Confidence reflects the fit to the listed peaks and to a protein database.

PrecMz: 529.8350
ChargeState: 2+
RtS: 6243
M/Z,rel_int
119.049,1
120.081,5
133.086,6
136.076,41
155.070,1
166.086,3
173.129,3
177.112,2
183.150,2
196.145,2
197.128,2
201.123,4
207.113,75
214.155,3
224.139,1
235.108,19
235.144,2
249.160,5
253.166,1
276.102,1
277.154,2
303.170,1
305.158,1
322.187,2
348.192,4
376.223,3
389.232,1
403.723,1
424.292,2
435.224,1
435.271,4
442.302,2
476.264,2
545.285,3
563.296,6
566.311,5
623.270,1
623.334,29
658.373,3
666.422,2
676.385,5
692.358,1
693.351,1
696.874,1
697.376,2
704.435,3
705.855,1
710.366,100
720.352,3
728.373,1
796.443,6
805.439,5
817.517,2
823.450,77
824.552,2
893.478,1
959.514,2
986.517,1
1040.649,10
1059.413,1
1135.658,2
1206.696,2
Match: QIISKLPLF
Match confidence: fairly high
Other possibilities: n/a
Elemental formula: C52H87N11O12 | Calculated mass: 1057.6536 Da | Error: +1.8 ppm | Share of listed intensity explained: 4% | From protein: DDB1- and CUL4-associated factor 1 (DCAF1, Q9Y4B6) | Organism: Homo sapiens
Peak labels:
120.081	immonium F
166.086	y1
214.155	a2
224.139	b2-H2O
376.223	y3
666.422	b6-NH3
704.435	y6
817.517	y7
Likely interfering peptide: AYLSGMLRF [z=2] - b2 235.108, y2 322.187, b3 348.192, b4 435.224, y3 435.271, y4 566.311, y5 623.334, y6 710.366, y7 823.450, y8 986.517

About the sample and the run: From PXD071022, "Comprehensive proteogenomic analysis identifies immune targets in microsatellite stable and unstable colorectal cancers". The sample originates from Homo sapiens. The sample: material: primary tumor tissue (sigmoid colon); clinical group: colon adenocarcinoma; extract: HLA class I peptides (W6/32 immunoprecipitation). Sample preparation did not include digestion with a protease. The experiment used Orbitrap Ascend as its mass spectrometer.